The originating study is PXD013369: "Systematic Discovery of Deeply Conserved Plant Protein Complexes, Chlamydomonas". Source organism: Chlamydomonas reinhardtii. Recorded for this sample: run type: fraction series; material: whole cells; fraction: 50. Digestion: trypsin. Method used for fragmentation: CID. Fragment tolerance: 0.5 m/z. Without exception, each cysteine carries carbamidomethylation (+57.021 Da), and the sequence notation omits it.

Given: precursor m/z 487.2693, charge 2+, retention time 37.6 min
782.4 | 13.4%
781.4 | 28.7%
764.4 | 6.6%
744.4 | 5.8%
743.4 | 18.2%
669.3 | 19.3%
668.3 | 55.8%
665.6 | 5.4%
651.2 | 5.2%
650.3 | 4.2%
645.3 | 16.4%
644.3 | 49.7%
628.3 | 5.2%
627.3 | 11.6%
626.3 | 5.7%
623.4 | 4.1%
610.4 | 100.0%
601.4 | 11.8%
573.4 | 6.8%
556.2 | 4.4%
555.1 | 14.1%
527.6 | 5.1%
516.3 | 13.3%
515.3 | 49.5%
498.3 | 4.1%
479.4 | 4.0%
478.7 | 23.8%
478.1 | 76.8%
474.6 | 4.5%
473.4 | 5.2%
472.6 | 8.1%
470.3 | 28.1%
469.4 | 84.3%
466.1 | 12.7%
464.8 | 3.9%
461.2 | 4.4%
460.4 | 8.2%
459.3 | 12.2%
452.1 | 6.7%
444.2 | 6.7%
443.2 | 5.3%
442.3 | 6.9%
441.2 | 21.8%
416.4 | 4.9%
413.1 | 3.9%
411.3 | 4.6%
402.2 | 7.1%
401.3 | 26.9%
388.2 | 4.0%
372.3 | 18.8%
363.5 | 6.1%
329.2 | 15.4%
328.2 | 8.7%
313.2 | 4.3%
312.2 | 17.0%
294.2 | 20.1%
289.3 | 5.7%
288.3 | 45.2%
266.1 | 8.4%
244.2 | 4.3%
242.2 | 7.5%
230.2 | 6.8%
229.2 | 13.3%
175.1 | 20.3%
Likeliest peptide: ETVENLLR
How sure: almost certain
Calculated monoisotopic mass: 972.5240 Da; Precursor error: +0.0 ppm; Intensity explained: 50%; Bond coverage: 6 of 7; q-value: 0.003; Protein's organism: Chlamydomonas reinhardtii; Observed mass: 972.524 Da; Termini: one end was not made by the enzyme
What each peak is:
782.4 | 13.4% <?>
781.4 | 28.7% <b7-H2O>
764.4 | 6.6% <?>
744.4 | 5.8% <y6 13C>
743.4 | 18.2% <y6>
669.3 | 19.3% <?>
668.3 | 55.8% <b6-H2O>
665.6 | 5.4% <?>
651.2 | 5.2% <?>
650.3 | 4.2% <?>
645.3 | 16.4% <y5 13C>
644.3 | 49.7% <y5>
628.3 | 5.2% <y5-NH3 13C>
627.3 | 11.6% <y5-NH3>
626.3 | 5.7% <y5-H2O>
623.4 | 4.1% <?>
610.4 | 100.0% <?>
601.4 | 11.8% <?>
573.4 | 6.8% <?>
556.2 | 4.4% <?>
555.1 | 14.1% <?>
527.6 | 5.1% <?>
516.3 | 13.3% <y4 13C>
515.3 | 49.5% <y4>
498.3 | 4.1% <y4-NH3>
479.4 | 4.0% <?>
478.7 | 23.8% <?>
478.1 | 76.8% <precursor-H2O^2>
474.6 | 4.5% <?>
473.4 | 5.2% <?>
472.6 | 8.1% <?>
470.3 | 28.1% <?>
469.4 | 84.3% <?>
466.1 | 12.7% <?>
464.8 | 3.9% <?>
461.2 | 4.4% <?>
460.4 | 8.2% <?>
459.3 | 12.2% <b4>
452.1 | 6.7% <?>
444.2 | 6.7% <?>
443.2 | 5.3% <?>
442.3 | 6.9% <b4-H2O 13C>
441.2 | 21.8% <b4-H2O>
416.4 | 4.9% <?>
413.1 | 3.9% <?>
411.3 | 4.6% <?>
402.2 | 7.1% <y3 13C>
401.3 | 26.9% <y3>
388.2 | 4.0% <?>
372.3 | 18.8% <y6^2>
363.5 | 6.1% <?>
329.2 | 15.4% <?>
328.2 | 8.7% <?>
313.2 | 4.3% <?>
312.2 | 17.0% <b3-H2O>
294.2 | 20.1% <?>
289.3 | 5.7% <?>
288.3 | 45.2% <y2>
266.1 | 8.4% <?>
244.2 | 4.3% <?>
242.2 | 7.5% <?>
230.2 | 6.8% <?>
229.2 | 13.3% <?>
175.1 | 20.3% <y1>